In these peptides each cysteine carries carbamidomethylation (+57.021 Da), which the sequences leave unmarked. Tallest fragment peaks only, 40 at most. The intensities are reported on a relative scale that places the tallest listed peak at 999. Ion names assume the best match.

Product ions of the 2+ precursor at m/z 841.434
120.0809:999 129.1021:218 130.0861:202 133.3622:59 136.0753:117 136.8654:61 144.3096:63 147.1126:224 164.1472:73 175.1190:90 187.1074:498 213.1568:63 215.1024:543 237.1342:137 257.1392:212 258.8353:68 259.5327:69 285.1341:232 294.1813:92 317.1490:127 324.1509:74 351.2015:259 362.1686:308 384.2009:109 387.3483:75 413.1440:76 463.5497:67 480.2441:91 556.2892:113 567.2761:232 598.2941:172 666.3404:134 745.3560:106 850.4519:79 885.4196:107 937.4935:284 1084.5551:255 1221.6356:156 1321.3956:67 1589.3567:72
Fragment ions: 147.1126 -> y1 | 294.1813 -> y2 | 351.2015 -> y3 | 480.2441 -> y4 | 567.2761 -> y5 | 666.3404 -> y6 | 850.4519 -> y8 | 937.4935 -> y9 | 1084.5551 -> y10 | 1221.6356 -> y11 | 215.1024 -> b2 | 362.1686 -> b3 | 598.2941 -> b5 | 745.3560 -> b6 | 129.1021 -> y1-H2O | 130.0861 -> y1-NH3 | 885.4196 -> b8-H2O | 187.1074 -> a2 | 213.1568 -> internal IV | 237.1342 -> internal VH | 257.1392 -> internal HF-CO | 285.1341 -> internal HF | 384.2009 -> internal FVH | 120.0809 -> imm F
Top candidate: DVFVHFSAIVSEGFK - 99%
Mods: none
Calculated monoisotopic mass: 1680.8512 Da
Bond coverage: 12 of 14
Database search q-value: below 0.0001
Protein: Cold shock protein (cspE, B4EUZ9)
Precursor neutral mass: 1680.853 Da
Stretches of unproven order: D1-V2, A8-I9

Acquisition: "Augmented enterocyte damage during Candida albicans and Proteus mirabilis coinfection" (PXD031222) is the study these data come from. The study's record names Candida albicans and Proteus mirabilis HI4320. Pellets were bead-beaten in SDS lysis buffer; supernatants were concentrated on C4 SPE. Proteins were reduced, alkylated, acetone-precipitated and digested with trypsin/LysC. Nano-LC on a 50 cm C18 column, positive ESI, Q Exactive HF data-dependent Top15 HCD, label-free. Sample details: strain: HI4320; medium: KBM cell culture medium; treatment: none (unconditioned medium); time: 5 h. Proteolysis was carried out with trypsin. Run on Q Exactive HF.